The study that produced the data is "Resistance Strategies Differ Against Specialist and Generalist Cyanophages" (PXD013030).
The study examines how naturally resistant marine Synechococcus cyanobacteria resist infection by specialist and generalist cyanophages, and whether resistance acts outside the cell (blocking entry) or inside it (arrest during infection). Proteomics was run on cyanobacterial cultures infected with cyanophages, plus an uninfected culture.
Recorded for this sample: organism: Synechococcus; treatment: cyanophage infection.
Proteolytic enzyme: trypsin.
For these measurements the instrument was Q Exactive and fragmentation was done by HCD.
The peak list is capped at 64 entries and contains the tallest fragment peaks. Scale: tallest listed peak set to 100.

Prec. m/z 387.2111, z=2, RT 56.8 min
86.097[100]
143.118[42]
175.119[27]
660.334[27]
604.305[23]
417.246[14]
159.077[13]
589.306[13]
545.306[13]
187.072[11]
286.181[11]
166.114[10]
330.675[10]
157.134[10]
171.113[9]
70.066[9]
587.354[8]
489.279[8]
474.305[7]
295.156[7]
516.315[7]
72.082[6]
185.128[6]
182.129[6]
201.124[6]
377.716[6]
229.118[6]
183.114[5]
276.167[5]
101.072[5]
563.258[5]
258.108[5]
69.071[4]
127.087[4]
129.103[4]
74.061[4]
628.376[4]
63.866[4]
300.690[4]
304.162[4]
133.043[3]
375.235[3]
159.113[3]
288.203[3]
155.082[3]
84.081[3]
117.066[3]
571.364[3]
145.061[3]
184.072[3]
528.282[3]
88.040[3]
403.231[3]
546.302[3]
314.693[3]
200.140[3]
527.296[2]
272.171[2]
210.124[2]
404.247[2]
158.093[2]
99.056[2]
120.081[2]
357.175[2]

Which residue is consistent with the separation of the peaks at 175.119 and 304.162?
The gap is 129.043, which matches glutamate (E), residue mass 129.043.

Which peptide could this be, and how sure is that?
- DAAVIER	0.99

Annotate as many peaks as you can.
V immonium 72.082
L/I immonium 86.097
a1 88.040
y1-NH3 158.093
a2 159.077
y1 175.119
b2 187.072
b3 258.108
y2 304.162
b4 357.175
y3 417.246
y4 516.315
y5 587.354

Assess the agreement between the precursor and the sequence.
Using the theoretical m/z of 387.2112, one obtains an error of -0.3 ppm.

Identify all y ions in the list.
y1, y2, y3, y4 and y5.

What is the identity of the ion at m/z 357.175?
For m/z 357.175, the assignment is b4: the first 4 residues (DAAV), charge 1+.